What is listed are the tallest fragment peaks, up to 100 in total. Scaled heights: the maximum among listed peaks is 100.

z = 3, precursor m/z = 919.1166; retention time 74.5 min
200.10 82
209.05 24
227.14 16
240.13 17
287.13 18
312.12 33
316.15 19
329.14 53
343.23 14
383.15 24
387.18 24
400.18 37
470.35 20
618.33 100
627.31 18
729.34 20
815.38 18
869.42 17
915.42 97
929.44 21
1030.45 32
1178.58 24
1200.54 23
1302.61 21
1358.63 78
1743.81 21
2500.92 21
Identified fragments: 200.10 b2; 287.13 int. GGTA; 312.12 b3-NH3; 316.15 int. SEV; 329.14 b3; 383.15 b4-NH3; 387.18 int. SEVA; 400.18 b4; 618.33 y5; 729.34 b7; 815.38 y15(2+); 915.42 y7; 1030.45 y8; 1178.58 y23(2+); 1200.54 y10; 1358.63 y12; 1743.81 y17
Interpretation: AQEALSEVALGGTAVGTGLN[+0.9840]C[+57.0215]HPQFAR (strong)
Modifications: deamidation on N20 and carbamidomethylation on C21 | Molecular formula: C117H187N35O40S | Theoretical neutral mass: 2754.3395 Da | Matched intensity: 79% | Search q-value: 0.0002 | Species: Nitrospira moscoviensis | Observed mass: 2754.328 Da | Order taken from the database: A1-Q2, L5-E7, V8-L10, T13-V15, G16-T17, G18-L19, C21-H22, P23-R27

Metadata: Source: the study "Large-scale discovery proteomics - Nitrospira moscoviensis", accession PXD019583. Origin (species): Nitrospira moscoviensis. Recorded for this sample: run type: fraction series; strain: M-1; genome: NZ_CP011801.1; material: cells; medium: NOB mineral salts medium with nitrite; setting: membrane bioreactor, steady state; extract: soluble protein fraction, high pH reversed-phase fractionated; fraction: high pH fraction 6. Peptides were generated by digestion with trypsin. Analysis was carried out on Q Exactive.